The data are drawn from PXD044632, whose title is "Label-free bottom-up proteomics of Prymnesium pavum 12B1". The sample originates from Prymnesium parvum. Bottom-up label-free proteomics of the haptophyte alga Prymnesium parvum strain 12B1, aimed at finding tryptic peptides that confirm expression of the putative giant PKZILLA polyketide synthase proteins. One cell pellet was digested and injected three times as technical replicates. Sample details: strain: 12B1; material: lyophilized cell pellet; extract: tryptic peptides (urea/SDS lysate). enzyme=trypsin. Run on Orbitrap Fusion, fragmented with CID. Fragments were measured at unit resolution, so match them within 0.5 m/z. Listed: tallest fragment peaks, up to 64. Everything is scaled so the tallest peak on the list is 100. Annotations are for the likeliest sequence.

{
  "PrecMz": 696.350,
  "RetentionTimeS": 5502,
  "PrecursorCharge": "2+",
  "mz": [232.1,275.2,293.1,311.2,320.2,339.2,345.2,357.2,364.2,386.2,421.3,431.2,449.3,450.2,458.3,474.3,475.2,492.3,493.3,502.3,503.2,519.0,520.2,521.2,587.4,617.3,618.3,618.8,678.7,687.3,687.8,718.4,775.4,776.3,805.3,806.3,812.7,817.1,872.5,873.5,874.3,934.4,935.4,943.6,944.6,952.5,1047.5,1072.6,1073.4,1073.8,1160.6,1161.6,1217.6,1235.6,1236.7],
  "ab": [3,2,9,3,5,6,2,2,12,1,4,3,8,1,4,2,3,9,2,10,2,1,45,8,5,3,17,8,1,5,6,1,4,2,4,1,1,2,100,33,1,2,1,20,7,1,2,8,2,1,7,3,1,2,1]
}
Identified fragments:
232.1 y2
320.2 b3
345.2 y3
421.3 a4
431.2 b4-H2O
449.3 b4
450.2 b4 13C
458.3 y4
492.3 a5
502.3 b5-H2O
503.2 b5-H2O 13C
520.2 b5
521.2 b5 13C
587.4 y5
617.3 b6
618.3 y11++
687.3 precursor-H2O++
775.4 y7
776.3 y7 13C
805.3 b8
806.3 b8 13C
872.5 y8
873.5 y8 13C
934.4 b9
935.4 b9 13C
943.6 y9
944.6 y9 13C
1047.5 b10
1072.6 y10
1073.4 y10 13C
1160.6 b11
1161.6 b11 13C
Candidate sequences:
1) GVYEAPGMELLGR (confidence 99%)
Modified residues: none
Share of listed intensity explained: 83%
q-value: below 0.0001
Protein match: argininosuccinate synthase (AB1Y20_014531, A0AB34IC99)
Position in protein: 280-292
Organism: Prymnesium parvum
Measured neutral mass: 1390.685 Da